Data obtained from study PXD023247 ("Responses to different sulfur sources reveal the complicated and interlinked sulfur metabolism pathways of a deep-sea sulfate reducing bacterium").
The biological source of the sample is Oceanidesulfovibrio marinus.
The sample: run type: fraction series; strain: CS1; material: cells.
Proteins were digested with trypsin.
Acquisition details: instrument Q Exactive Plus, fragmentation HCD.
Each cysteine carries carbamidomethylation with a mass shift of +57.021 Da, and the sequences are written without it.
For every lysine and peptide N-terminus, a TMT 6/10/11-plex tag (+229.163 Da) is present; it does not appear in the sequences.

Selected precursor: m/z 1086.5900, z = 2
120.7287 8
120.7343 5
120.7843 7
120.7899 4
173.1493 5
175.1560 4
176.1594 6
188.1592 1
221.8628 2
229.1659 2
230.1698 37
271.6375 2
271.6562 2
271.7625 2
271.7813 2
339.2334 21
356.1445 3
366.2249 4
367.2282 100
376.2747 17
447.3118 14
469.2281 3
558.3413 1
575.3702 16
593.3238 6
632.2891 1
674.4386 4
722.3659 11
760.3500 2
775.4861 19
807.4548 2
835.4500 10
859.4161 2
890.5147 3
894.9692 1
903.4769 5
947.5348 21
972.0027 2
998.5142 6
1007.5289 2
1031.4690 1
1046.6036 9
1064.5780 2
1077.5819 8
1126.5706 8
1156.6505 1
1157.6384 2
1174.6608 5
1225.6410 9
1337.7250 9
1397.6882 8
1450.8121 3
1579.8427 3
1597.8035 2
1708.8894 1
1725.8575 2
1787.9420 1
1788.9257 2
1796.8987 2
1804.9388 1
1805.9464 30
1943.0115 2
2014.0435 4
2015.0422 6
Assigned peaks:
y1	376.2747
y2	447.3118
y3	575.3702
y4	674.4386
y5	775.4861
y6	890.5147
y7	947.5348
y8	1046.6036
y9	1174.6608
y10	1337.7250
y11	1450.8121
y12	1579.8427
y13	1708.8894
y14	1805.9464
y14²⁺	903.4769
b1	367.2282
b3	593.3238
b4	722.3659
b5	835.4500
b6	998.5142
b7	1126.5706
b8	1225.6410
b10	1397.6882
b12	1597.8035
b13	1725.8575
b14	1796.8987
y3-NH3	558.3413
y9-H2O	1156.6505
y9-NH3	1157.6384
y14-H2O	1787.9420
y14-NH3	1788.9257
y14-NH3²⁺	894.9692
a1	339.2334
a5	807.4548
parent-H2O²⁺	1077.5819
internal PEE	356.1445
internal PEEI	469.2281
internal PEEIY	632.2891
internal PEEIYQ	760.3500
cleaved tag	230.1698
Leading candidate: HPEEIYQVGDTVQAK (prob. 99%)
Mods: only the fixed ones
Molecular formula: C91[13C]8H156N22[15N]2O30
Theoretical neutral mass: 2171.1628 Da
Error: +1.2 ppm
Matched intensity: 84%
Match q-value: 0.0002
Taxon: Oceanidesulfovibrio marinus